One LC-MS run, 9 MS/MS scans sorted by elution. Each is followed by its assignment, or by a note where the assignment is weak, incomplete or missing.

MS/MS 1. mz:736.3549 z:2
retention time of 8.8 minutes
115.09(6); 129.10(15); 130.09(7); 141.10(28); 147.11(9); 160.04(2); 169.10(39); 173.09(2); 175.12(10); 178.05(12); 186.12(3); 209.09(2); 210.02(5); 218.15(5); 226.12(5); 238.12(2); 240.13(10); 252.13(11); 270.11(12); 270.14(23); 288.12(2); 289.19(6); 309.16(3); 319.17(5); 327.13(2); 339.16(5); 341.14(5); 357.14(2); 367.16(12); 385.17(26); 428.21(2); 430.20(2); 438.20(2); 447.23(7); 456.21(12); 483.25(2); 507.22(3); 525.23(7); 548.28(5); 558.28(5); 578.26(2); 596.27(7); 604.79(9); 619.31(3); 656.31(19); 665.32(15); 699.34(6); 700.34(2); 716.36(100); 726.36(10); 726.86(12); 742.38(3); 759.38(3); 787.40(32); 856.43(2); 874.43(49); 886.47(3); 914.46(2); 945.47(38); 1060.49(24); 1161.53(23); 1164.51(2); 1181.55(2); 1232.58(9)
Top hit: AAPATDASAPATGAGSR
Confidence: 99%
PTMs: none
Residues whose order the peaks leave open: G13-A14, G15-S16
Ion assignments: a2 115.09; internal AP-CO 141.10; internal AP 169.10; internal AT 173.09; y1 175.12; b3 240.13; internal PAT-H2O 252.13; internal ATD-H2O 270.11; internal PAT 270.14; internal ATD 288.12; y3 319.17; internal PATD 385.17; y5-NH3 430.20; y5 447.23; internal PATDA 456.21; y6 548.28; y7 619.31; y15-H2O 2+ 656.31; y15 2+ 665.32; y8-NH3 699.34; y8 716.36; y9 787.40; y10-H2O 856.43; y10 874.43; y11 945.47; y12 1060.49; y13 1161.53; y14 1232.58

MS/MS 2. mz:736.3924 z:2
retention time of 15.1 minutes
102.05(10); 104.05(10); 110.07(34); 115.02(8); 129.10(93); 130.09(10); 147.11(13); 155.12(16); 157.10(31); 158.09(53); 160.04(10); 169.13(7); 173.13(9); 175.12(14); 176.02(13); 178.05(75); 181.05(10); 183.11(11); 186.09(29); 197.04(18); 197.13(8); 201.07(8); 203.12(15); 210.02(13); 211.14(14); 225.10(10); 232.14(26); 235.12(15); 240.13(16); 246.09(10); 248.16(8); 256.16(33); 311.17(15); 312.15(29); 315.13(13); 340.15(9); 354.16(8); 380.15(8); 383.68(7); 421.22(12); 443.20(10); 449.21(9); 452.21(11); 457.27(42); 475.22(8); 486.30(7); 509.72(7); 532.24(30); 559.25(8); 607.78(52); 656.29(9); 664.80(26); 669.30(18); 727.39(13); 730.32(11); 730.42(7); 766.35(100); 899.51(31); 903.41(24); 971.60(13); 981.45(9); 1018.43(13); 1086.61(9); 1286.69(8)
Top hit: [Carbamidomethyl]-GAEADKIRGQLEK
Confidence: 30%
Ion assignments: imm(E) 102.05; y1-H2O 129.10; y1-NH3 130.09; y1 147.11; a2 158.09; b2 186.09; b3 315.13; y8 2+ 486.30; p-H2O 2+ 727.39; y6 730.42; y8 971.60; y9 1086.61; y11 1286.69

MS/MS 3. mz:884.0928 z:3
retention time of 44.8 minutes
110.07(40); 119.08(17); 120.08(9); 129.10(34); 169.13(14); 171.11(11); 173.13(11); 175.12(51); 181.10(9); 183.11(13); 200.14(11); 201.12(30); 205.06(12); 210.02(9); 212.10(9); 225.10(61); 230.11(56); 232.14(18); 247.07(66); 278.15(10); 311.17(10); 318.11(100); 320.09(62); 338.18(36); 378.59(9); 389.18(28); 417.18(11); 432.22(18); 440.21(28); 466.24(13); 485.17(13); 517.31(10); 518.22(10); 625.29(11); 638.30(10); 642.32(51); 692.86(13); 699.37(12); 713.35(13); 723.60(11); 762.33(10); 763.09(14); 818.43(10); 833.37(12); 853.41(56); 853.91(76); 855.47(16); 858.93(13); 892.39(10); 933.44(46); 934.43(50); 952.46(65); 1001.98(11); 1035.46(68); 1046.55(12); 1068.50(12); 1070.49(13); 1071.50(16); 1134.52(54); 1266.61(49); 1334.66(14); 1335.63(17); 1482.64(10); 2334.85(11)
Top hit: MDAVTQVPTPVNEPVHGYAPGSPER selected as M+2
Confidence: 98%
PTMs: none
Residues whose order the peaks leave open: M1-D2, P8-T9, P10-E13, P14-V15, G17-Y18, P20-E24
Ion assignments: imm(H) 110.07; y1 175.12; b2 247.07; internal PVN 311.17; b3 318.11; a4 389.18; b4 417.18; internal PVNE 440.21; b5 518.22; y6-NH3 625.29; y6 642.32; y7 713.35; y16 2+ 853.41; y16 2+ 13C 853.91; y9 933.44; y18 2+ 952.46; y19 2+ 1001.98; y10 1070.49; y10 13C 1071.50; y12 1266.61

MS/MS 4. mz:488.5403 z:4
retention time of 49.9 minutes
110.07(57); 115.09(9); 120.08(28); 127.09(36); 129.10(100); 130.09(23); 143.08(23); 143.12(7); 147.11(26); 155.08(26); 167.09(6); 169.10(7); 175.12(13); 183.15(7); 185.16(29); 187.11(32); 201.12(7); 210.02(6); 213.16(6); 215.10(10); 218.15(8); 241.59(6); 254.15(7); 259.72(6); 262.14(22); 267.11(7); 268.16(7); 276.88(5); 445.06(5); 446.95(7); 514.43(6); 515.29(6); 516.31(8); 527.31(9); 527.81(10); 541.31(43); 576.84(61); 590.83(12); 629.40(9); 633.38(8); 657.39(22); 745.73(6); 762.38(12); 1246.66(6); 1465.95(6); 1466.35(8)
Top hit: DVLGRRPSLSVIGPLKDK selected as M+1
Confidence: 90%
PTMs: none
Residues whose order the peaks leave open: D1-V2, L3-R5, R6-V11, G13-K16
Ion assignments: y1-H2O 129.10; y1-NH3 130.09; y1 147.11; a2 187.11; b2 215.10; y2 262.14; internal IGP 268.16; b5 541.31; b11 2+ 590.83; y6 657.39

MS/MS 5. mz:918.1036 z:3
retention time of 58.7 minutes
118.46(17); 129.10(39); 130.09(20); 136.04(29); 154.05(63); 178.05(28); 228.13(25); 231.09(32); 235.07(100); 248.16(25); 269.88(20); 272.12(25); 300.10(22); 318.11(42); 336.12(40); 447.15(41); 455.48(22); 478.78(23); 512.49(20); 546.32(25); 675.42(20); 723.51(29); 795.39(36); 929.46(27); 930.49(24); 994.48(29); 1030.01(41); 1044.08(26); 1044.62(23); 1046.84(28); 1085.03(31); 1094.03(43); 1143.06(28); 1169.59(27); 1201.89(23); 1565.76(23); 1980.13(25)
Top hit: SM[Oxidation]TEVQAESAGN[Deamidated]AAQQAEREVGQLTK selected as M+2
Confidence: 45%
Not ruled out: SM[Oxidation]TEVQAESAGNAAQQAEREVGQLTK selected as M+3 (20%); SM[Oxidation]TEVQAESAGNAAQQ[Deamidated]AEREVGQLTK selected as M+2 (10%); SM[Oxidation]TEVQAESAGNAAQ[Deamidated]QAEREVGQLTK selected as M+2 (10%)
The extra dalton could be deamidation or an isotope peak.
Ion assignments under the best match: y1-H2O 129.10; y1-NH3 130.09; b2 235.07; y2 248.16; b3-CH4SO 272.12; b3-H2O 318.11; b3 336.12; b4-H2O 447.15; y5 546.32; y19 2+ 994.48; y20 2+ 1030.01; y21-H2O 2+ 1085.03; y21 2+ 1094.03

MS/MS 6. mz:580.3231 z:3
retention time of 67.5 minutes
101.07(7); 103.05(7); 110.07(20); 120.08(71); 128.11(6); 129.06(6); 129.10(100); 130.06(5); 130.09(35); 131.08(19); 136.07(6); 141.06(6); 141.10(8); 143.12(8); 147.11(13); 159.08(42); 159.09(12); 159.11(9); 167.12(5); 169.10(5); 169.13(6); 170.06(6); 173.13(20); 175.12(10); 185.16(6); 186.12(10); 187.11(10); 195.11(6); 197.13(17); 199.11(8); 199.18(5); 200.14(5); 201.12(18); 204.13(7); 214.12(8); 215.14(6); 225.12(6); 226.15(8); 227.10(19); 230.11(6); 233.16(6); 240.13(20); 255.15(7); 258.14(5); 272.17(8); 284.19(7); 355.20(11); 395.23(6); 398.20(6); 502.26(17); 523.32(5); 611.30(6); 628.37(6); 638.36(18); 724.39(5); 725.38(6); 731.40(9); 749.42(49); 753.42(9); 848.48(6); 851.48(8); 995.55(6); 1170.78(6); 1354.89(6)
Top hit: TGANVSVIFVPEKFTK selected as M+2
Confidence: 99%
PTMs: none
Residues whose order the peaks leave open: T1-G2, N4-I8, P11-E12, F14-T15
Ion assignments: imm(F) 120.08; y1-H2O 129.10; y1-NH3 130.09; a2 131.08; b2-H2O 141.06; y1 147.11; b2 159.08; b3 230.11; internal PEK 355.20; y3 395.23; internal PEKF 502.26; y4 523.32; b8-H2O 724.39; b8-NH3 725.38; y6-H2O 731.40; y6 749.42; y7 848.48; y8 995.55

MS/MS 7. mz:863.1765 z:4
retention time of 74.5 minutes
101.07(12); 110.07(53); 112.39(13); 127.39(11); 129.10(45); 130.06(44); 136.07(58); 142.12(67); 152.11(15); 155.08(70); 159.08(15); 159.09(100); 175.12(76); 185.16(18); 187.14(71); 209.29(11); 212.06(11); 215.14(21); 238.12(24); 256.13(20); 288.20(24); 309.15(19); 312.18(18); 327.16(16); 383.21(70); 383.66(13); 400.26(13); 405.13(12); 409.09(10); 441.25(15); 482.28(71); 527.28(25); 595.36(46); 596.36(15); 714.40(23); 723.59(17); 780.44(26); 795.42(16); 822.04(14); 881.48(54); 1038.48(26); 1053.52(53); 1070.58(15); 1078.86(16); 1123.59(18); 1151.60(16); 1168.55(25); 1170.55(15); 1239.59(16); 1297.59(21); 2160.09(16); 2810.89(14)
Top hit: ITPGTASLLETAPDRSTFYWADGDTGQIVAHR selected as M+3
Confidence: 90%
PTMs: none
Residues whose order the peaks leave open: I1-T2, P3-E10, T11-W20, G23-D24, G26-Q27
Ion assignments: imm(Q) 101.07; imm(H) 110.07; imm(Y) 136.07; internal PG 155.08; imm(W) 159.09; y1 175.12; a2 187.14; b2 215.14; internal TPG-H2O 238.12; internal TPG 256.13; y2 312.18; internal PGTA 327.16; y3 383.21; y8 2+ 441.25; y4 482.28; y10 2+ 527.28; y5 595.36; y7 780.44; y22 3+ 822.04; y8 881.48; y11 1168.55; y12 1239.59

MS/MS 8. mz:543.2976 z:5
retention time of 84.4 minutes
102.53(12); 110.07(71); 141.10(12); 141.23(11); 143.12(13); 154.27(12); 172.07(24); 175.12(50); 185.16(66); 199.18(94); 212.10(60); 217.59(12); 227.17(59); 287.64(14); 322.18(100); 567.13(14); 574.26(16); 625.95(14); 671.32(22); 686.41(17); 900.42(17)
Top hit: LLLVAPNIVHVERELDVEPHDFR selected as M+2
Confidence: 60%
Ion assignments: imm(H) 110.07; y1 175.12; a2 199.18; internal PN 212.10; b2 227.17; y4 2+ 287.64; y2 322.18; y4 574.26; y5 671.32

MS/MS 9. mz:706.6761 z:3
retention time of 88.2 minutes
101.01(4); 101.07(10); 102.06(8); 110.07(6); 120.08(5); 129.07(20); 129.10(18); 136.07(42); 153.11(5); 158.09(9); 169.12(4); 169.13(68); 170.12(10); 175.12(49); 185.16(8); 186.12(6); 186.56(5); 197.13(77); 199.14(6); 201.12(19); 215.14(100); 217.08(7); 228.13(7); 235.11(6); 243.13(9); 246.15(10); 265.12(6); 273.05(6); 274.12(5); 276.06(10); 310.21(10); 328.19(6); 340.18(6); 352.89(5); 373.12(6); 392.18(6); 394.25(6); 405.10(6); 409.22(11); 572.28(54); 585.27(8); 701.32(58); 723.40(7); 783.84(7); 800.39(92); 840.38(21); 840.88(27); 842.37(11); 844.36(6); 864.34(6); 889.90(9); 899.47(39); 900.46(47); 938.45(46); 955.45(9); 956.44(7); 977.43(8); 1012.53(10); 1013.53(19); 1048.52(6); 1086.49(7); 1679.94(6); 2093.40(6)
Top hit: EIPVIC[Carbamidomethyl]DEQLVVEYYAR + a sodium ion in place of a proton (+21.982 Da) (site open)
Confidence: 90%
Ion assignments: imm(Q) 101.07; a1 102.06; imm(Y) 136.07; y1-NH3 158.09; internal PV-CO 169.13; y1 175.12; internal PV 197.13; internal VV 199.14; a2 215.14; internal YA 235.11; b2 243.13; y2 246.15; internal IC[Carbamidomethyl] 274.12; internal IPV 310.21; internal VVE 328.19; b3 340.18; y6-NH3 2+ 392.18; y3 409.22; y4 572.28; y5 701.32; y12 2+ 783.84; y6 800.39; y13 2+ 840.38; y13 2+ 13C 840.88; y14 2+ 889.90; y7 899.47; y15 2+ 938.45; y8 1012.53

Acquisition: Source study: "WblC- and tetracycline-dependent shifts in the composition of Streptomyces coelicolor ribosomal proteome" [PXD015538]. Species of origin: Streptomyces coelicolor A3(2). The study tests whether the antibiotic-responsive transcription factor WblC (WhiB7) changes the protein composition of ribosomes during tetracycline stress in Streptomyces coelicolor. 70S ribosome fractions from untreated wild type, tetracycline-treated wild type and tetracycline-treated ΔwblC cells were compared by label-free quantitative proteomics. Sample details: strain: A3(2); material: 70S ribosome fraction; genotype: wild type; treatment: untreated. Protein cleavage by trypsin. Run on Q Exactive, fragmented with HCD.